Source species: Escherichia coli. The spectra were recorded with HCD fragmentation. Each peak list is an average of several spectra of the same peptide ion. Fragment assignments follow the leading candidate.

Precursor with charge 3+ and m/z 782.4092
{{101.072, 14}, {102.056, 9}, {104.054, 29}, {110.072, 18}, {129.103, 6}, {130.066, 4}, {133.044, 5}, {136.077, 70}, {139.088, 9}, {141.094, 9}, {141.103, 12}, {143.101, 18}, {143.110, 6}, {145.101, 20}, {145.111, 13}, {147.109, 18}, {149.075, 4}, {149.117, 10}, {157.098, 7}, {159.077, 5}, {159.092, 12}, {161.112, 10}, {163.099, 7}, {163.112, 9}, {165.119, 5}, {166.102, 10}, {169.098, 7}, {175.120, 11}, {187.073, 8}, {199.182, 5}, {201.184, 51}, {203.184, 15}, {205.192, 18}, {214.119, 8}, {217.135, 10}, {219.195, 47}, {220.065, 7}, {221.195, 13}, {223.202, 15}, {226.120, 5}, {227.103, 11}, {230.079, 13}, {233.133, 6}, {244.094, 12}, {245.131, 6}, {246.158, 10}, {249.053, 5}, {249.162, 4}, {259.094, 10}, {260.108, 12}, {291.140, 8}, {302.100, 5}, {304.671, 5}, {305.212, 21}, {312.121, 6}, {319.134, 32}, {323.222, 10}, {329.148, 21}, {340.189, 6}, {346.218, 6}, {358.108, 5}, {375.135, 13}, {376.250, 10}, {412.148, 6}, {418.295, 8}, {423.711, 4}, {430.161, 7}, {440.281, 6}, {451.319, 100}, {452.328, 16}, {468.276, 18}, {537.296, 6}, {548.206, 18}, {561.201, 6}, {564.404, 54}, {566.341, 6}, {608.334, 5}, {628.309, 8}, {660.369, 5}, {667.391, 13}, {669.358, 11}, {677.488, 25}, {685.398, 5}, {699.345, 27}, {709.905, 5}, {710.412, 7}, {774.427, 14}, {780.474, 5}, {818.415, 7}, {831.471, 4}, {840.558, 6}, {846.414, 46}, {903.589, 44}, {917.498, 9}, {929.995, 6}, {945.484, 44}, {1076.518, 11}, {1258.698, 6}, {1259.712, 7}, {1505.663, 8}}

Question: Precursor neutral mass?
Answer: Applying (m/z − 1.00728) × 3 yields 2344.206 Da.

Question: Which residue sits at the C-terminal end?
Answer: It is lysine (K).

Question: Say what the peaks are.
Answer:
y(1)	451.319
y(2)	564.404
y(3)	677.488
y(4)	840.558
b(1)	468.276
b(2)	628.309
b(3)	699.345
b(4)	846.414
b(5)	945.484
b(6)	1076.518
b(10)	1505.663
a(1)	440.281
a(4)	818.415
a(5)	917.498
int. DAD	302.100
int. MQD	375.135
int. QDAD	430.161
Imm-Q	101.072
Imm-M	104.054
Imm-C(cam)	133.044
Imm-Y	136.077
intact tag	305.212
y(1) 13C	452.328

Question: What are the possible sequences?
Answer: {"[+304.2054]-YC[+57.0215]AFVMQDADYLIK[+304.2054]": "firm"}

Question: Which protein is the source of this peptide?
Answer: UPF0225 protein YchJ (ychJ, P37052), residues 38 to 51.

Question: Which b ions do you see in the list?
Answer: b1, b2, b3, b4, b5, b6 and b10.